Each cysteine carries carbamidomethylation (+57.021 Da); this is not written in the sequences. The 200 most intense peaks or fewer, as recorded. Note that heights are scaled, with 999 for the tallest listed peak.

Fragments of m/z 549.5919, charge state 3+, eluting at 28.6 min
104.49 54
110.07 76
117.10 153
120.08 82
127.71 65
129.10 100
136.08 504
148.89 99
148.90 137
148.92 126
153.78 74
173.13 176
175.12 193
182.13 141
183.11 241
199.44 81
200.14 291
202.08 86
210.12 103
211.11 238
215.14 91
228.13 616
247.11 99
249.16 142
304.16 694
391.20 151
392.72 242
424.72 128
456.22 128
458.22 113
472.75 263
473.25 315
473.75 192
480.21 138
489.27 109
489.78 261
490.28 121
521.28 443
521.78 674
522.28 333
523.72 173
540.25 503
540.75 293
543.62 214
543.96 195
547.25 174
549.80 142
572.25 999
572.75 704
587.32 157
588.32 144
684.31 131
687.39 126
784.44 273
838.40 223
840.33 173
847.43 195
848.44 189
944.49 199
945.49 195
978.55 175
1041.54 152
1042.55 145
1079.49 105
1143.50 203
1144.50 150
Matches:
  VQYLPSAGM[+15.9949]HGADER 99%
PTMs: oxidation on M9 | Chemical formula: C69H107N21O24S | Share of listed intensity explained: 44% | Backbone bonds with an ion: 9 of 14 | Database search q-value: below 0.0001 | Source protein: SPRY domain-containing protein (TGME49_293060, A0A125YSA5) | Protein positions: 215-229 | Neutral mass: 1645.754 Da | Stretches of unproven order: V1-Q2, A7-M9, G11-D13
Matched peaks:
mz,ion
110.07,immonium H
136.08,immonium Y
175.12,y1+
200.14,a2+
210.12,b2-H2O+
211.11,b2-NH3+
228.13,b2+
304.16,y2+
391.20,b3+
480.21,y9++
523.72,y10++
540.25,y11-CH4SO++
540.75,y11-CH4SO++ isotope
547.25,y5+
572.25,y11++
572.75,y11++ isotope
684.31,y6+
1079.49,y11-CH4SO+
1143.50,y11+
1144.50,y11+ isotope

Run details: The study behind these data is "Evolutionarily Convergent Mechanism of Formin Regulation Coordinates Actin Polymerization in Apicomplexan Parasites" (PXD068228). The specimen is from Toxoplasma gondii ME49. Sample conditions: strain: ME49; extract: in-gel tryptic digest. The digesting enzyme was trypsin. Instrument of acquisition: Orbitrap Eclipse.